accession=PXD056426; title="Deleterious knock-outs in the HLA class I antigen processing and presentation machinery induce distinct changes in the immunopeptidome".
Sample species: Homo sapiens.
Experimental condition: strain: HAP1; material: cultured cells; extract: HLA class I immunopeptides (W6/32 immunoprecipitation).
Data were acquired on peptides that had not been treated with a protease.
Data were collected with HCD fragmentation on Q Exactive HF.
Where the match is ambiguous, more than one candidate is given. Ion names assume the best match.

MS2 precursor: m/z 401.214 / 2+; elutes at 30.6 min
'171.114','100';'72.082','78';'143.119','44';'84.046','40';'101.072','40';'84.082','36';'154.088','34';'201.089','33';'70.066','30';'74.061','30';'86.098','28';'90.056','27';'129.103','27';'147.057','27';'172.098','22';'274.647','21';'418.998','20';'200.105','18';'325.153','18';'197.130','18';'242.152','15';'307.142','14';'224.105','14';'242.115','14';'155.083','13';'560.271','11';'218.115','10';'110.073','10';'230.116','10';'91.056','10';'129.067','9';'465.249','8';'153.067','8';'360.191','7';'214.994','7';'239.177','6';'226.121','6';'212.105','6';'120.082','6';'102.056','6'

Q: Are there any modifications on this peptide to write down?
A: No, nothing to report.

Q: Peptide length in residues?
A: It contains 9 residues.

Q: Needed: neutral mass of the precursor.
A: Take the m/z, subtract 1.00728, multiply what remains by 2, and you get 800.413 Da.

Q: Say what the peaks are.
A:
| m/z | ion |
|---|---|
| 70.066 | imm P |
| 72.082 | imm V |
| 74.061 | imm T |
| 84.046 | imm Q-NH3 |
| 90.056 | y1 |
| 101.072 | imm Q |
| 143.119 | a2 |
| 155.083 | internal PG |
| 171.114 | b2 |
| 200.105 | y2-H2O |
| 201.089 | y2-NH3 |
| 212.105 | internal TQ-H2O |
| 218.115 | y2 |
| 224.105 | internal PGS-H2O |
| 226.121 | internal APG |
| 230.116 | internal TQ |
| 242.115 | internal PGS |
| 242.152 | b3 |
| 465.249 | b6-H2O |
| 560.271 | y6 |

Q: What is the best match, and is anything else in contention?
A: VAAPGSTQA
Conf.: secure

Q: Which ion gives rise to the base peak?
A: m/z 171.114 is assigned as b2, that is, the first 2 residues (VA), charge 1+.

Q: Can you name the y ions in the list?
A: y1, y2 and y6.

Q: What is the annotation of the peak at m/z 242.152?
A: Ion b3 is the peak at m/z 242.152: the first 3 residues (VAA), charge 1+.

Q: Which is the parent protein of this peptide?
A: Cation-independent mannose-6-phosphate receptor (IGF2R, P11717), residues 32 to 40.